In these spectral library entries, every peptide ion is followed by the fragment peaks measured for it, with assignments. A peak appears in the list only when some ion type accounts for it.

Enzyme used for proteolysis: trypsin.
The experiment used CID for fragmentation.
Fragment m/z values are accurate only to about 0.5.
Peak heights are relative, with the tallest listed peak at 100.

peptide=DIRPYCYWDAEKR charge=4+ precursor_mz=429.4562
201.0 13 a2
229.0 5 b2
402.5 8 y6^2+
444.3 10 y10^3+
484.3 14 y7^2+
496.3 100 y11^3+
535.8 16 y8^2+
645.2 2 b5
How sure: 98%